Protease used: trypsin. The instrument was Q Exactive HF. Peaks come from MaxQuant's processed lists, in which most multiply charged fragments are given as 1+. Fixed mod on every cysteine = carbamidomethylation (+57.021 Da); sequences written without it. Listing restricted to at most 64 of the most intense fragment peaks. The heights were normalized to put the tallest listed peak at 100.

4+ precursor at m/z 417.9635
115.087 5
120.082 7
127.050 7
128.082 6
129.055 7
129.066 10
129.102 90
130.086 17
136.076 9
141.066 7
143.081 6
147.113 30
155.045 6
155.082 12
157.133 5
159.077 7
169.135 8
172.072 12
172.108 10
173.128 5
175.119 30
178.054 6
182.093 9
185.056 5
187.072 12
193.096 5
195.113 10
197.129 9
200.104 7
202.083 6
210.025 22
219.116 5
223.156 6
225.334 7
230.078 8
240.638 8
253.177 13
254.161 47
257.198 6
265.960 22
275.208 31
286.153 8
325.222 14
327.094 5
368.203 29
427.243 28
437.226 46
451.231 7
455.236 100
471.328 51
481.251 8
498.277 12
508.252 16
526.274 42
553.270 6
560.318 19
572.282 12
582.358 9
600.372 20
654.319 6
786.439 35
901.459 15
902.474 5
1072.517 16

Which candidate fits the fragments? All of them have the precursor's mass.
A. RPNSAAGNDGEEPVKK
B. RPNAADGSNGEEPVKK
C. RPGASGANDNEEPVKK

Chosen: A (RPNSAAGNDGEEPVKK).

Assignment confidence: 99%
Peaks accounted for: int(AA-CO) at 115.087; int(AG) at 129.066; y1-H2O at 129.102; y1-NH3 at 130.086; int(SA-H2O) at 141.066; int(AA) at 143.081; y1 at 147.113; int(SA) at 159.077; int(PV-CO) at 169.135; int(GN) at 172.072; int(GE) at 187.072; int(PV) at 197.129; int(AAG) at 200.104; int(NS) at 202.083; b4-H2O^2 at 219.116; int(ND) at 230.078; b2 at 254.161; y2-H2O at 257.198; y2 at 275.208; int(PVK) at 325.222; b3 at 368.203; a4 at 427.243; b4-H2O at 437.226; y8^2 at 451.231; b4 at 455.236; y4 at 471.328; a5 at 498.277; y9^2 at 508.252; b5 at 526.274; y11^2 at 572.282; y5-H2O at 582.358; y5 at 600.372; y7 at 786.439; y8 at 901.459; y10 at 1072.517